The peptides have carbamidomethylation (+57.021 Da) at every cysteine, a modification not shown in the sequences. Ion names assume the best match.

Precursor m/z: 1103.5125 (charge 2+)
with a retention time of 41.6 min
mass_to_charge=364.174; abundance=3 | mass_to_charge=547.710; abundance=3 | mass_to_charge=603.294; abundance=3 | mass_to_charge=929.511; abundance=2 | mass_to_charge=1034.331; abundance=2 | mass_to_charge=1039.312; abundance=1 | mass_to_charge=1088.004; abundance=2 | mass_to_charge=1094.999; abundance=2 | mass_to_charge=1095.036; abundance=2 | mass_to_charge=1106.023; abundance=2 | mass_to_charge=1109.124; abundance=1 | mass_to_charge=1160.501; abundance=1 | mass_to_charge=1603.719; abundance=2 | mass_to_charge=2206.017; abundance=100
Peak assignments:
m/z 2206.017: prec
m/z 603.294: b5
m/z 1094.999: prec-NH3 2+
m/z 1603.719: y14
Top candidate: NNLNFTPENDKGANTDWQK, toss-up, 60%
Neutral mass: 2205.010 Da

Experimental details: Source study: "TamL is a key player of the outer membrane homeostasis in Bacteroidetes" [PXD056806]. Taxon: Flavobacterium johnsoniae. The study asks what the TamA-like lipoprotein TamL does in the Bacteroidota Flavobacterium johnsoniae, using an IPTG-controlled TamL depletion strain. Cells were grown with IPTG (TamL expressed) or without it (TamL depleted), and outer membrane fractions and outer membrane vesicles were compared by label-free proteomics, with lipidomics and pull-downs as further analyses. The sample: medium: CYE medium. Digestion protease: trypsin. Recorded on timsTOF Pro.